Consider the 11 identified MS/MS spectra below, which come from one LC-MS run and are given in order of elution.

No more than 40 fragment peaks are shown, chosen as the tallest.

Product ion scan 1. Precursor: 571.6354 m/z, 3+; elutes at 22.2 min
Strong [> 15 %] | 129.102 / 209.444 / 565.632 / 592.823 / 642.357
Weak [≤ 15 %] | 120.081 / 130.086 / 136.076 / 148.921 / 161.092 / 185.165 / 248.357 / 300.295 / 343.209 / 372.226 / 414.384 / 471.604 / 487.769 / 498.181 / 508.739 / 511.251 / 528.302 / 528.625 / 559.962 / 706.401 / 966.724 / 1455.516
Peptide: EGDKVEIQEGRPLSR
How sure: probable, 90%
Mass error: -0.5 ppm
Intensity explained: 44%
Bond coverage: 6 of 14
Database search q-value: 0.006
Source protein: Small ribosomal subunit protein uS17 (rpsQ, Q0K628)
Order not fixed by the main ion series: G2-D3, I7-E9, G10-R15
Ion assignments:
mz,ion
565.632,prec-H2O+++
642.357,y11++
592.823,y10++
343.209,y6++
528.302,y9++
528.625,y14+++
706.401,y12++
511.251,b5-H2O+

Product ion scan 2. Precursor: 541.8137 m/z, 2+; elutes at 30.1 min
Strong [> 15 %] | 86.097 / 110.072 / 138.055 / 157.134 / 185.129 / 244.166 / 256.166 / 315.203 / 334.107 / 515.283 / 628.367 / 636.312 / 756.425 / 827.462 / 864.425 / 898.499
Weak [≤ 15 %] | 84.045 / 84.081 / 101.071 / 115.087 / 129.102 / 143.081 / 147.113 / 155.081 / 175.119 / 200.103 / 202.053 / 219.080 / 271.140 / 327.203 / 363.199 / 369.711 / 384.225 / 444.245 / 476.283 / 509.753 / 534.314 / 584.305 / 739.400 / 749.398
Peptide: ALAAQIAEAPK
How sure: secure, 99%
Mass error: -0.3 ppm
Intensity explained: 73%
Bond coverage: 9 of 10
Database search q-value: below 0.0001
Source protein: Lipoprotein (H16_A0412, Q0KEK9)
Order not fixed by the main ion series: A1-L2
Ion assignments:
mz,ion
157.134,a2+
185.129,b2+
86.097,L/I immonium
898.499,y9+
256.166,b3+
244.166,y2+
628.367,y6+
515.283,y5+
827.462,y8+
756.425,y7+
315.203,y3+
143.081,AA internal
101.071,Q immonium
271.140,AAQ internal
115.087,AA-CO internal
200.103,AQ internal
147.113,y1+
129.102,y1-H2O+
739.400,y7-NH3+
369.711,y7-H2O++
384.225,LAAQ internal
327.203,b4+
84.045,E-H2O immonium
444.245,y4+
84.081,K-NH3 immonium

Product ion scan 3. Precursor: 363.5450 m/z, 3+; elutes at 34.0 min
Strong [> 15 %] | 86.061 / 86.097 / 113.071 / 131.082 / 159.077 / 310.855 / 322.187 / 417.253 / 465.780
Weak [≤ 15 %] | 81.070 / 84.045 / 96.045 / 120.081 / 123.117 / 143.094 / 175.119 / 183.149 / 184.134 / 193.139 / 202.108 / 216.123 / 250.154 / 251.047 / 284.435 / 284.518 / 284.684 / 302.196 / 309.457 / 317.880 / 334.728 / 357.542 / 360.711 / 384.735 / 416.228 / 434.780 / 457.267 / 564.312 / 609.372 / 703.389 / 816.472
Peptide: GTPLRIEFR
How sure: secure, 99%
Mass error: -0.6 ppm
Intensity explained: 69%
Bond coverage: 6 of 8
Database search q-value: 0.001
Source protein: GTPase Der (der, Q0K966)
Order not fixed by the main ion series: G1-T2, I6-E7
Ion assignments:
mz,ion
465.780,y7++
310.855,y7+++
417.253,y6++
131.082,a2+
159.077,b2+
86.097,L/I immonium
322.187,y2+
609.372,PLRIE internal
457.267,y7-NH3++
357.542,prec-H2O+++
175.119,y1+
360.711,y5++
120.081,F immonium
703.389,y5-NH3+
84.045,E-H2O immonium
564.312,y4+
816.472,y6-NH3+

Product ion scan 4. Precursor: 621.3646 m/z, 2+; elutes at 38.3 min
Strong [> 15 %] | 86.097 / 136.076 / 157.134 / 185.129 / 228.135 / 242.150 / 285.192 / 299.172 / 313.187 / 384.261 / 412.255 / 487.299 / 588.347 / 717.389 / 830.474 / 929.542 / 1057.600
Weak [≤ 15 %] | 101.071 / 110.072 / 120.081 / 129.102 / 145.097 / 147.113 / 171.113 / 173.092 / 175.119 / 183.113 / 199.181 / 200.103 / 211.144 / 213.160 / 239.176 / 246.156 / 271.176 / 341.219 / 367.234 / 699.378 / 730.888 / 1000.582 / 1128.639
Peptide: LAGAVLETGAIAR
How sure: secure, 99%
Mass error: +0.6 ppm
Intensity explained: 85%
Bond coverage: 10 of 12
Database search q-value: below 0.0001
Source protein: HupV protein (hoxC, Q79IP6)
Order not fixed by the main ion series: G9-I11
Ion assignments:
mz,ion
830.474,y8+
717.389,y7+
86.097,L/I immonium
929.542,y9+
242.150,b3+
588.347,y6+
313.187,b4+
1057.600,y11+
157.134,a2+
185.129,b2+
285.192,a4+
299.172,AGAV internal
487.299,y5+
412.255,b5+
384.261,a5+
228.135,GAV internal
200.103,AGA internal
175.119,y1+
341.219,GAVL internal
1128.639,y12+
1000.582,y10+
213.160,VL internal
699.378,y7-H2O+
246.156,y2+
171.113,AV internal

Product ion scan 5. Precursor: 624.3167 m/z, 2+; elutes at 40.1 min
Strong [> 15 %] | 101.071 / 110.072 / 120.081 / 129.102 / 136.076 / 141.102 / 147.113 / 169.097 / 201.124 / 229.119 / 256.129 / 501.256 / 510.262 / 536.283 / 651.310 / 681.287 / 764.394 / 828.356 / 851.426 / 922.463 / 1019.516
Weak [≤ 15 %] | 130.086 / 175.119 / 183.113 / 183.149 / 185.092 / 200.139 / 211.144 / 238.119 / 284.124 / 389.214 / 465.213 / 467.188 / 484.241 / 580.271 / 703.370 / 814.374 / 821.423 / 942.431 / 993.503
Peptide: IDPASIDFGNAK
How sure: secure, 99%
Mass error: -0.4 ppm
Intensity explained: 74%
Bond coverage: 8 of 11
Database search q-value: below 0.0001
Source protein: Polyisoprenoid-binding protein (H16_A3121, Q0K725)
Order not fixed by the main ion series: I1-D2, G9-A11
Ion assignments:
mz,ion
510.262,y10++
851.426,y8+
169.097,PA internal
141.102,PA-CO internal
922.463,y9+
651.310,y6+
120.081,F immonium
536.283,y5+
1019.516,y10+
201.124,a2+
229.119,b2+
501.256,y10-H2O++
256.129,PAS internal
764.394,y7+
147.113,y1+
129.102,y1-H2O+
484.241,b5+
389.214,y4+
284.124,DPA internal
130.086,y1-NH3+
238.119,PAS-H2O internal
200.139,y2-H2O+

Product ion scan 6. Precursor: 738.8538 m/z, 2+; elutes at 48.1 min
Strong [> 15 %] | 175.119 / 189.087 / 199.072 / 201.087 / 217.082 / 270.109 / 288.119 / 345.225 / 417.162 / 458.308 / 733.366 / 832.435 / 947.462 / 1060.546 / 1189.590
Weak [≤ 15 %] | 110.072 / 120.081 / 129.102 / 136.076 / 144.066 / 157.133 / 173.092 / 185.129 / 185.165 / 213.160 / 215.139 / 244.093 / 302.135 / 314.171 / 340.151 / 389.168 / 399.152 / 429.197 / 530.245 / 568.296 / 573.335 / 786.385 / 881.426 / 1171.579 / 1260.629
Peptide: DTAELDVC[+57.0215]DIGIR
How sure: secure, 99%
Mass error: +0.3 ppm
Intensity explained: 87%
Bond coverage: 10 of 12
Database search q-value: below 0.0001
Source protein: Putative 4-hydroxy-4-methyl-2-oxoglutarate aldolase (H16_A2230, Q0K9J4)
Order not fixed by the main ion series: D1-T2, G11-I12
Ion assignments:
mz,ion
947.462,y8+
1060.546,y9+
270.109,b3-H2O+
733.366,y6+
832.435,y7+
199.072,b2-H2O+
201.087,AE internal
417.162,b4+
458.308,y4+
1189.590,y10+
345.225,y3+
217.082,b2+
288.119,b3+
175.119,y1+
189.087,a2+
1260.629,y11+
173.092,TA internal
573.335,y5+
399.152,b4-H2O+
389.168,a4+
530.245,b5+
314.171,AEL internal
429.197,AELD internal
1171.579,y10-H2O+
302.135,TAE internal

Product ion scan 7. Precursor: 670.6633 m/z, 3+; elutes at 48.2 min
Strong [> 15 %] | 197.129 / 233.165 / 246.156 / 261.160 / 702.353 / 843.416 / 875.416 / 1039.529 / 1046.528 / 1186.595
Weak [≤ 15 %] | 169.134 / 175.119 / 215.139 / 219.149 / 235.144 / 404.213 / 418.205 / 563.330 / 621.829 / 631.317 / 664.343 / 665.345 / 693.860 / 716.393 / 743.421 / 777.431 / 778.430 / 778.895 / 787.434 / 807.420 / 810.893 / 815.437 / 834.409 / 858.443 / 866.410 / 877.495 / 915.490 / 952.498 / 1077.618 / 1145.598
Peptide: FIESM[+15.9949]SLFSHLANVGDAR
How sure: secure, 99%
Mass error: +0.2 ppm
Intensity explained: 62%
Bond coverage: 12 of 17
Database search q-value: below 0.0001
Source protein: O-Acetylhomoserine sulfhydrylase (metY1, Q0KC18)
Order not fixed by the main ion series: F1-I2, S4-M5, S6-L7, N13-V14, G15-D16
Ion assignments:
mz,ion
233.165,a2+
246.156,y2+
875.416,y16++
261.160,b2+
702.353,y7+
1039.529,y10+
843.416,y16-CH4SO++
1186.595,y11+
810.893,y15++
815.437,y8+
952.498,y9+
175.119,y1+
631.317,y6+
693.860,y13++
778.895,y15-CH4SO++
866.410,y16-H2O++
418.205,y4+

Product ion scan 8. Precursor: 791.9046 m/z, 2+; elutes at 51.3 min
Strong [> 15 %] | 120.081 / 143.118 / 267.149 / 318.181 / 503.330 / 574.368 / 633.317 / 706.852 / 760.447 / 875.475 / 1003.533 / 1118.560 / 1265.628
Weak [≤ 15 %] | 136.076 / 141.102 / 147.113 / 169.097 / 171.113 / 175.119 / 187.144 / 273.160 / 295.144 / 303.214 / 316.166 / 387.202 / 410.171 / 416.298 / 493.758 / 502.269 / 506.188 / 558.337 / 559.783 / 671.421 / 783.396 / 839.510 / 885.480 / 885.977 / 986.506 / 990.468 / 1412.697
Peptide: GLFFDQDWASLRK
How sure: secure, 99%
Mass error: +0.4 ppm
Intensity explained: 84%
Bond coverage: 11 of 12
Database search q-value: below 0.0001
Order not fixed by the main ion series: G1-L2
Ion assignments:
mz,ion
120.081,F immonium
1118.560,y9+
760.447,y6+
1265.628,y10+
318.181,b3+
1003.533,y8+
706.852,y11++
875.475,y7+
143.118,a2+
574.368,y5+
633.317,y10++
503.330,y4+
267.149,FF-CO internal
171.113,b2+
1412.697,y11+
410.171,FFD internal
303.214,y2+
559.783,y9++
986.506,y8-NH3+
295.144,FF internal
502.269,y8++
493.758,y8-NH3++
783.396,prec-NH3++
506.188,FDQD internal
147.113,y1+
416.298,y3+

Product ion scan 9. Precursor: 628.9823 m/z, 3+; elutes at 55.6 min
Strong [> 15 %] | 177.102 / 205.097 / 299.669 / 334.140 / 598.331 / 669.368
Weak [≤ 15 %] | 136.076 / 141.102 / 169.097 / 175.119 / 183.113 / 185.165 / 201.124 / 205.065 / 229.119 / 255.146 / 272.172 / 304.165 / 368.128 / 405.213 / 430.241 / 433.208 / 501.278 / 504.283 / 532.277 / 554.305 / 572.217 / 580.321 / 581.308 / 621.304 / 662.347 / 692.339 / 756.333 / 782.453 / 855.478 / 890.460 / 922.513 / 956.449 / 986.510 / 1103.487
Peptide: GFEVVGFYGM[+15.9949]LAPAGTPR
How sure: secure, 99%
Mass error: +0.6 ppm
Intensity explained: 92%
Bond coverage: 13 of 17
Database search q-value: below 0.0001
Source protein: Probable extra-cytoplasmic solute receptor (H16_B0766, Q0K361)
Order not fixed by the main ion series: G1-F2, G6-Y8, G15-T16
Ion assignments:
mz,ion
598.331,y6+
177.102,a2+
334.140,b3+
205.097,b2+
669.368,y7+
299.669,y6++
433.208,b4+
136.076,Y immonium
782.453,y8+
501.278,y5+
430.241,y4+
986.510,y10+
368.128,YGM[+15.9949] internal
580.321,y6-H2O+
201.124,EV-CO internal
405.213,a4+
532.277,b5+
1103.487,b10+
175.119,y1+
922.513,y10-CH4SO+
255.146,y2-NH3+
272.172,y2+
504.283,a5+
229.119,EV internal
141.102,AP-CO internal
169.097,AP internal
304.165,VGF internal
205.065,GM[+15.9949] internal
581.308,y6-NH3+
956.449,b9+

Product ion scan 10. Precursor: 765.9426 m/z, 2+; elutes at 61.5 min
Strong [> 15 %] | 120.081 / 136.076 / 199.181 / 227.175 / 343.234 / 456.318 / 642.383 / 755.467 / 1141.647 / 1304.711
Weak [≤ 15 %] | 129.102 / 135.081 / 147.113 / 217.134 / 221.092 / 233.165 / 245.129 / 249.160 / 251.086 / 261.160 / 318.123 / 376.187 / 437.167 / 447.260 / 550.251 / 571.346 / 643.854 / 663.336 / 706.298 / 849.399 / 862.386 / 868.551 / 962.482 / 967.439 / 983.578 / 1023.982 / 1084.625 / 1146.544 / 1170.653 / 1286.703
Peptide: IIYGTDLLADLPVK
How sure: secure, 99%
Mass error: +0.1 ppm
Intensity explained: 74%
Bond coverage: 11 of 13
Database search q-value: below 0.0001
Source protein: Glutathione S-transferase (H16_A1103, Q0KCM7)
Order not fixed by the main ion series: P12-V13
Ion assignments:
mz,ion
199.181,a2+
227.175,b2+
1304.711,y12+
136.076,Y immonium
343.234,y3+
1141.647,y11+
456.318,y4+
755.467,y7+
642.383,y6+
983.578,y9+
868.551,y8+
571.346,y5+
1084.625,y10+
147.113,y1+
221.092,YG internal
129.102,y1-H2O+
437.167,YGTD internal
643.854,y12-H2O++
1286.703,y12-H2O+
447.260,b4+
663.336,b6+

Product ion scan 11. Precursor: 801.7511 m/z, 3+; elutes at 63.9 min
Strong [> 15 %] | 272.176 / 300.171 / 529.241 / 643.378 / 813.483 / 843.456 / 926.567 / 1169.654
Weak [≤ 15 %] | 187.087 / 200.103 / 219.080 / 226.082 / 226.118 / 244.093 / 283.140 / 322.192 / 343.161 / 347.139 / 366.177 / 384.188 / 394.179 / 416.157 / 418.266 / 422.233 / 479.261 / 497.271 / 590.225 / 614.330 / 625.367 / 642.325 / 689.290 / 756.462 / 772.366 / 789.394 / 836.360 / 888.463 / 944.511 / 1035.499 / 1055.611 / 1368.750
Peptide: LWNDIFVM[+15.9949]AQNEIGLPQGTIK
How sure: secure, 99%
Mass error: +0.4 ppm
Intensity explained: 87%
Bond coverage: 13 of 20
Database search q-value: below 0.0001
Source protein: Malate synthase (aceB, Q0K9K7)
Order not fixed by the main ion series: L1-W2, N3-D4, A9-Q10, P16-Q17, G18-K21
Ion assignments:
mz,ion
643.378,y6+
813.483,y8+
926.567,y9+
300.171,b2+
1169.654,y11+
529.241,b4+
272.176,a2+
756.462,y7+
1055.611,y10+
343.161,NDI internal
642.325,b5+
418.266,y4+
244.093,NE internal
789.394,b6+
322.192,y6++
394.179,FVM[+15.9949] internal
347.139,M[+15.9949]AQ internal
888.463,b7+
614.330,a5+
625.367,y6-H2O+
226.118,PQ internal
1368.750,y13+
384.188,PQGT internal
416.157,WND internal
226.082,NE-H2O internal
772.366,b6-NH3+
219.080,M[+15.9949]A internal
283.140,PQG internal
497.271,PQGTI internal
200.103,AQ internal
1035.499,b8+

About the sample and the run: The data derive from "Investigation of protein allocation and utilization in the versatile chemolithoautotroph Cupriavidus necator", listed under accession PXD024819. The sample analysed here came from Cupriavidus necator H16. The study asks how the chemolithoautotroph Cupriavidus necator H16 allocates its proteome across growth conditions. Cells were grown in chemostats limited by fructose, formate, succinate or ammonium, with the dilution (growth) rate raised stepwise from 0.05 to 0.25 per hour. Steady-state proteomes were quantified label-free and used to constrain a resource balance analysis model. Sample details: strain: H16 (DSM 428); genome: GCA_000009285.2; material: whole cells; setting: chemostat steady state; medium: minimal medium, ammonium limitation (fructose carbon source); dilution rate: 0.25 per hour. The proteins had been digested by trypsin. Spectra from Q Exactive HF, fragmentation method HCD.